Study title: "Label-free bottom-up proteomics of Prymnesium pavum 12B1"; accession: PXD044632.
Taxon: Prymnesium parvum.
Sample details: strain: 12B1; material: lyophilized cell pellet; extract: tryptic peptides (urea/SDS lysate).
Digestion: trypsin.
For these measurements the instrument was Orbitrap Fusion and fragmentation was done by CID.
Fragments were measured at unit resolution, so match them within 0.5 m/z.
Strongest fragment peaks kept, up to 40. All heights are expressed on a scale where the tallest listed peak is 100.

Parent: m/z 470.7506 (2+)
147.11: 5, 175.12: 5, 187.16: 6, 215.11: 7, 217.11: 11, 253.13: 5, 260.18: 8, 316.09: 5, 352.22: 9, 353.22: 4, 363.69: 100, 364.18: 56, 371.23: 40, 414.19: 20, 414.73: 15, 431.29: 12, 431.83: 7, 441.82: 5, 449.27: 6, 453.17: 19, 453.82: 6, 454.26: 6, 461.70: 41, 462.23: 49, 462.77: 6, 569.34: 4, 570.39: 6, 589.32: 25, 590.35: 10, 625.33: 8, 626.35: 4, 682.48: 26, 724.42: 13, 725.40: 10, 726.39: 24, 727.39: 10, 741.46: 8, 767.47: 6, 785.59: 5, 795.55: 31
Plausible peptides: {"LTHDWIR": "fairly high"}
Modified residues: none
Molecular formula: C43H65N13O11
Intensity explained: 43%
Backbone bonds with an ion: 4 of 6
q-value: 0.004
Protein match: NAD-dependent epimerase/dehydratase domain-containing protein (AB1Y20_003681, A0AB34J5H8)
Protein positions: 321-327
Organism: Prymnesium parvum
Peak identities: 363.69 = y5++ | 462.23 = parent-H2O++ | 589.32 = y4 | 726.39 = y5 | 414.19 = y6++ | 727.39 = y5 isotope | 590.35 = y4 isotope | 352.22 = b3 | 625.33 = a5 | 215.11 = b2 | 187.16 = a2 | 449.27 = b4-H2O | 175.12 = y1